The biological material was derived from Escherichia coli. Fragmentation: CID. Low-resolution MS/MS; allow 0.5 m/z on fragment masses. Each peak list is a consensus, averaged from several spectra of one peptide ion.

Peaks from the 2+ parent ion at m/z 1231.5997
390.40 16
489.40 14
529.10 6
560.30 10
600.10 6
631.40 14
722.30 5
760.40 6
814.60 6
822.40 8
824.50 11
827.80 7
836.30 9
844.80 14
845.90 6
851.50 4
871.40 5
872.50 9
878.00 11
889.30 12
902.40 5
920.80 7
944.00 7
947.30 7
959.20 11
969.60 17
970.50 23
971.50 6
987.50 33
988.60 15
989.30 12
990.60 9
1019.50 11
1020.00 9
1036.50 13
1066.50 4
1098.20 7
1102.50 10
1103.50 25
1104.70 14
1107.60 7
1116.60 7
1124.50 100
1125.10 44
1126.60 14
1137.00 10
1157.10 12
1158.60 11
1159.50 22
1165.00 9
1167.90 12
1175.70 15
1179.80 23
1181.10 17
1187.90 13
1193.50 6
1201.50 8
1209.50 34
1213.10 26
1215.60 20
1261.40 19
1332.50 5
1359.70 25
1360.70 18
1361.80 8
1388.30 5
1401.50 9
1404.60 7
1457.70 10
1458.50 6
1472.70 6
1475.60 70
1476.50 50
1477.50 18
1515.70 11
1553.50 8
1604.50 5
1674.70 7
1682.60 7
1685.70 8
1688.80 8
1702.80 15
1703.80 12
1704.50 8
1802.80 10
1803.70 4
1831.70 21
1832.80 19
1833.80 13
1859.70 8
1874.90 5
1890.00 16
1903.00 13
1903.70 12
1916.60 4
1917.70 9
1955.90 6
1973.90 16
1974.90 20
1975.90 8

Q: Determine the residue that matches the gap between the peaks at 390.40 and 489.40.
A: The two peaks differ by 99.00; this matches valine (V), residue mass 99.07.

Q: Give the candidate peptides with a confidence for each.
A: LTPNFSTWRPC(cam)DQVEAAVGWK
How sure: near certain, 99%

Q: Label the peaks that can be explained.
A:
  390.40 y(3) +GWK
  489.40 y(4) +V
  560.30 y(5) +A
  631.40 y(6) +A
  760.40 y(7) +E
  987.50 y(9) +QV
  1102.50 y(10) +D
  1359.70 y(12) +PC(cam)
  1515.70 y(13) +R
  851.50 y(14)++ +W
  1802.80 y(15) +T
  1890.00 y(16) +S
  1124.50 y(19)++ +PNF
  947.30 b(8)
  1103.50 b(9) +R
  1475.60 b(12) +PC(cam)D
  1702.80 b(14) +QV
  1831.70 b(15) +E
  1903.00 b(16) +A
  1973.90 b(17) +A
  1158.60 b(20)++ +VGW
  969.60 y(9)-H2O
  970.50 y(9)-NH3
  1457.70 b(12)-H2O
  1685.70 b(14)-NH3
  1955.90 b(17)-H2O
  1674.70 a(14)
  1874.90 a(16)
  971.50 y(9)-NH3 iso1
  988.60 y(9) iso1
  1104.70 b(9) iso1
  1476.50 b(12) iso1
  1703.80 b(14) iso1
  1803.70 y(15) iso1
  1832.80 b(15) iso1
  1974.90 b(17) iso1

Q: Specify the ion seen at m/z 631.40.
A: The peak at m/z 631.40 belongs to y(6), i.e. the last 6 residues (AAVGWK), charge 1+.

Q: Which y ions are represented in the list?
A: y3, y4, y5, y6, y7, y9, y10, y12, y13, y14, y15, y16 and y19.

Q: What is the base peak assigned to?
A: That's y(19)++ at m/z 1124.50, in other words the last 19 residues (PNFSTWRPCDQVEAAVGWK), charge 2+.